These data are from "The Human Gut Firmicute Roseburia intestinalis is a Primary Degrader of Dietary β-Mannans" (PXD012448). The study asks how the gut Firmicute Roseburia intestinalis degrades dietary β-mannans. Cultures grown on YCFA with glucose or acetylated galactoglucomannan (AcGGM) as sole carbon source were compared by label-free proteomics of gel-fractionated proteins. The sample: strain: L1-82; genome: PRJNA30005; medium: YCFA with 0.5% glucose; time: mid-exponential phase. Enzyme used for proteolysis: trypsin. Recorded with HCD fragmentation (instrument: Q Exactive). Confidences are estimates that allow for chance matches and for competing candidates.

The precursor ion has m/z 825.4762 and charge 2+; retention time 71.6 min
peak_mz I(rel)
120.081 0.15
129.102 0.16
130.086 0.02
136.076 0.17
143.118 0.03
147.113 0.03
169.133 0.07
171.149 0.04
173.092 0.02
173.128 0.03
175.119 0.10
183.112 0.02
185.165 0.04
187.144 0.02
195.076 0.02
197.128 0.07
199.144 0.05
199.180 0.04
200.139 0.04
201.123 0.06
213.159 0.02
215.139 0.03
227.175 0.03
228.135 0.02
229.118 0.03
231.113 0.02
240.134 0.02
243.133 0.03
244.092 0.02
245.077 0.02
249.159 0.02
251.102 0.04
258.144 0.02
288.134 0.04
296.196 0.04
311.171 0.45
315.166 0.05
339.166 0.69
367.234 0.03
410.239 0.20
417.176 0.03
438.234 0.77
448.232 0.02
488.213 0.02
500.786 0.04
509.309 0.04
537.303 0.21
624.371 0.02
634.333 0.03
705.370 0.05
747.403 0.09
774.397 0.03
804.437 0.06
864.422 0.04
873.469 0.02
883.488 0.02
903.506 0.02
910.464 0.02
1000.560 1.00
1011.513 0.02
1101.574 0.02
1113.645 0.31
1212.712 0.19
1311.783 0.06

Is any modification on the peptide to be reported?
Yes, it has cyclisation to pyroglutamate on the N-terminus.

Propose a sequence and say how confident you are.
  [-17.0265]-QAGVVVIPVVASVAMAR (firm)

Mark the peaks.
169.133 = PV-CO internal | 171.149 = VV-CO internal | 175.119 = y1 | 185.165 = VI-CO internal | 197.128 = PV internal | 199.144 = VV internal | 213.159 = VI internal | 228.135 = AGV internal | 240.134 = VAS-H2O internal | 258.144 = VAS internal | 296.196 = PVV internal | 311.171 = a4 | 339.166 = b4 | 367.234 = PVVA internal | 410.239 = a5 | 438.234 = b5 | 448.232 = y4 | 500.786 = y10(2+) | 509.309 = a6 | 537.303 = b6 | 634.333 = y6 | 705.370 = y7 | 804.437 = y8 | 903.506 = y9 | 1000.560 = y10 | 1113.645 = y11 | 1212.712 = y12 | 1311.783 = y13

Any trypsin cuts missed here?
It has none.

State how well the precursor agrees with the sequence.
Calc. m/z 825.4740, error +2.7 ppm.

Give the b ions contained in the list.
b4, b5 and b6.